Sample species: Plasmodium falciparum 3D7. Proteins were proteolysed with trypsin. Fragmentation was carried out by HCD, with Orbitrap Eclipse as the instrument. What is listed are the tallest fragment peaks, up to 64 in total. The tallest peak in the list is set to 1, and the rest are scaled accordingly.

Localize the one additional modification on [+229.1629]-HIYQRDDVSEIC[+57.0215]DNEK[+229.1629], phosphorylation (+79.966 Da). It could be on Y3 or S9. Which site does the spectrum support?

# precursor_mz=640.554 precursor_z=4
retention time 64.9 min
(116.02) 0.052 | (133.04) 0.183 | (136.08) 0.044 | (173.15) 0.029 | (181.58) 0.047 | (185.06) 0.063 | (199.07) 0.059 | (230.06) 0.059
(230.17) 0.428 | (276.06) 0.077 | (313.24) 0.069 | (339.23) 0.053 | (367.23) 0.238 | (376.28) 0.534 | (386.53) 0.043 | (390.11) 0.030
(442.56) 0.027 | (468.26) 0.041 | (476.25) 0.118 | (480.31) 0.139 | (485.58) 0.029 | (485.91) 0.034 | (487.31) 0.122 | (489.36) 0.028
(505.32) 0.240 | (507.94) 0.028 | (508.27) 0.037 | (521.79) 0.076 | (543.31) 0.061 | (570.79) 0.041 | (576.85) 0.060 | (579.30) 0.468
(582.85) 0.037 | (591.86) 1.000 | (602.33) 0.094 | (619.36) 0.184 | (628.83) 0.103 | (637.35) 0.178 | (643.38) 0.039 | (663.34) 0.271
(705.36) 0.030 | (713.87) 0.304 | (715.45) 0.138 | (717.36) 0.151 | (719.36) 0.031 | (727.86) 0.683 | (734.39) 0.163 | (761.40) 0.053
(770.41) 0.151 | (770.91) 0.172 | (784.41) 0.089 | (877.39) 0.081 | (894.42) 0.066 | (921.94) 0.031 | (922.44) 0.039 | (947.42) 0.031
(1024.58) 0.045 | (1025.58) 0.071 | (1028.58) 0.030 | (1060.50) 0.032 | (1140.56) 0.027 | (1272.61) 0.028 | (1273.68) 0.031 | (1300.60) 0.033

Evidence: b6²⁺ at 521.79, b7²⁺ at 579.30 and b8²⁺ at 628.83. Fits S9. Does not fit Y3. [+229.1629]-HIYQRDDVS[+79.9663]EIC[+57.0215]DNEK[+229.1629], modified at S9.

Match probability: 0.99
Peak labels: 133.04 imm C(cam); 136.08 imm Y; 230.17 intact tag; 276.06 int. C[+57.0215]D; 339.23 a1; 367.23 b1; 376.28 y1; 386.53 b7³⁺; 390.11 int. C[+57.0215]DN; 480.31 b2; 487.31 y2-H2O; 505.32 y2; 521.79 b6²⁺; 570.79 b7-NH3²⁺; 579.30 b7²⁺; 602.33 y3-NH3; 619.36 y3; 628.83 b8²⁺; 643.38 b3; 663.34 b9-H3PO4²⁺; 717.36 y4-NH3; 727.86 b10-H3PO4²⁺; 734.39 y4; 784.41 b11-H3PO4²⁺; 877.39 y5-NH3; 894.42 y5; 921.94 b13-H3PO4²⁺; 922.44 b13-H3PO4²⁺ iso1; 1140.56 b7-NH3